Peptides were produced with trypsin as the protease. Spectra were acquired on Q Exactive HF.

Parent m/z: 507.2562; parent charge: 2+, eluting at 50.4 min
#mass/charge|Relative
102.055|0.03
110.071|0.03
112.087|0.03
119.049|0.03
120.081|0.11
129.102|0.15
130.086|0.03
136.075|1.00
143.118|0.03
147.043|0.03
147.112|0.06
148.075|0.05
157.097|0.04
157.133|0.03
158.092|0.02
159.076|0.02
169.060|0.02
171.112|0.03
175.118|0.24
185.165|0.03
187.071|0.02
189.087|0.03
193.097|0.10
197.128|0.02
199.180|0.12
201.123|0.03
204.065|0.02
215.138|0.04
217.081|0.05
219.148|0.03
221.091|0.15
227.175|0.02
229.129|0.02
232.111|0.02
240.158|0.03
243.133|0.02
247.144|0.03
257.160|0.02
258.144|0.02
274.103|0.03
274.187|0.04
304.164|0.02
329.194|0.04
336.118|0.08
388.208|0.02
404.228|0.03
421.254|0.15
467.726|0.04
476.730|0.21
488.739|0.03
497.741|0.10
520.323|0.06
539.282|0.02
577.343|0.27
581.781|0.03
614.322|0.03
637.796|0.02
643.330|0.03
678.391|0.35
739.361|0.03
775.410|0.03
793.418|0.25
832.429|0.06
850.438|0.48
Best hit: YGDTGVFVR
ID confidence: 99%
Formula: C46H68N12O14
Mass error: +0.1 ppm
Bonds covered: 8 of 8
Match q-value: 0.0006
Observed mass: 1012.498 Da
Stretches of unproven order: none
Fragment matches: 175.118 [y(1)], 274.187 [y(2)], 421.254 [y(3)], 520.323 [y(4)], 577.343 [y(5)], 678.391 [y(6)], 793.418 [y(7)], 850.438 [y(8)], 221.091 [b(2)], 336.118 [b(3)], 158.092 [y(1)-NH3], 257.160 [y(2)-NH3], 404.228 [y(3)-NH3], 775.410 [y(7)-H2O], 388.208 [y(7)-H2O++], 832.429 [y(8)-H2O], 193.097 [a(2)], 129.102 [int GV-CO], 157.097 [int GV], 159.076 [int TG], 189.087 [int DT-CO], 217.081 [int DT], 219.148 [int VF-CO], 247.144 [int VF], 258.144 [int TGV], 274.103 [int GDT], 304.164 [int GVF], 112.087 [imm(R-NH3)], 120.081 [imm(F)], 136.075 [imm(Y)]